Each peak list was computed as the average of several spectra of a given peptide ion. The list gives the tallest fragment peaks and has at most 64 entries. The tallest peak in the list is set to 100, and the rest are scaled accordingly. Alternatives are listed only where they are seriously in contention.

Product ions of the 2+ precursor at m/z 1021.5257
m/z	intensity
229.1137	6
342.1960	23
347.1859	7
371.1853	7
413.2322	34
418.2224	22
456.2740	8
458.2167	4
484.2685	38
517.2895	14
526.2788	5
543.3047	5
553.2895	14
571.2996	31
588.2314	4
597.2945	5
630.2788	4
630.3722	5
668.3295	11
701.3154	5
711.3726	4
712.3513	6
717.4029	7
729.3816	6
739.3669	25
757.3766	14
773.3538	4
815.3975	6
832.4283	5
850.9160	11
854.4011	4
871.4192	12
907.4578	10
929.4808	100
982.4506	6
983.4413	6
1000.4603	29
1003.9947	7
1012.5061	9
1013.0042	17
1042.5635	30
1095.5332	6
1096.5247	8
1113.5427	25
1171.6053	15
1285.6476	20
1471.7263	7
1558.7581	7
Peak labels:
- y3, 347.1859
- y4, 418.2224
- y5, 517.2895
- y6, 630.3722
- y7, 717.4029
- y8, 832.4283
- y9, 929.4808
- y10, 1042.5635
- y11, 1171.6053
- y12, 1285.6476
- y13, 1471.7263
- y14, 1558.7581
- y15++, 815.3975
- y16++, 850.9160
- y17++, 907.4578
- b2, 229.1137
- b3, 342.1960
- b4, 413.2322
- b5, 484.2685
- b6, 571.2996
- b7, 757.3766
- b8, 871.4192
- b9, 1000.4603
- b10, 1113.5427
- b6-H2O, 553.2895
- b7-H2O, 739.3669
- b8-NH3, 854.4011
- b9-H2O, 982.4506
- b9-NH3, 983.4413
- b10-H2O, 1095.5332
- b10-NH3, 1096.5247
- a5, 456.2740
- a6, 543.3047
- a7, 729.3816
- p-H2O++, 1012.5061
- p-NH3++, 1013.0042
- int. VAEA, 371.1853
Best candidate: DLLAASWNELPDSLVAEAK (99%)
Mods: none; Formula: C91H144N22O31

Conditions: Taxon: Zea mays. Which fragmentation method? CID.